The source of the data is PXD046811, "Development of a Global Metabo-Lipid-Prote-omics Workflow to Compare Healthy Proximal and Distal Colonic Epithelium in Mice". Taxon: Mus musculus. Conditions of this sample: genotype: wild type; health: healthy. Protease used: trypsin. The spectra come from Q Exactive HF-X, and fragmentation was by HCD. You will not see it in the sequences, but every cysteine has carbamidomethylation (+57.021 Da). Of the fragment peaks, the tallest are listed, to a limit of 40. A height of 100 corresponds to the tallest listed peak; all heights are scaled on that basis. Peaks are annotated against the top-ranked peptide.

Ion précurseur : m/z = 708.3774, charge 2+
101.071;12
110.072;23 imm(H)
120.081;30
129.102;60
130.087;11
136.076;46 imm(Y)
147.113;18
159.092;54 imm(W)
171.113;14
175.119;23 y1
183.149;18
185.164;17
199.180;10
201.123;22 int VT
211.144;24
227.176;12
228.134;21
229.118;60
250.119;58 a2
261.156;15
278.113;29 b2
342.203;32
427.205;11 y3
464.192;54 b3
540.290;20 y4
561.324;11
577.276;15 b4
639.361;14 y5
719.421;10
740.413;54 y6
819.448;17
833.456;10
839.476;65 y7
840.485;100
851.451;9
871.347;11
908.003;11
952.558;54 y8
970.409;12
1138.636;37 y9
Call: NYWLVTVLHDR
Conf.: 99%
Mods: none
Chemical formula: C66H98N18O17
Monoisotopic mass: 1414.7357 Da
Precursor error: +3.2 ppm
Bonds covered: 8 of 10
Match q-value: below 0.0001
Organism: Mus musculus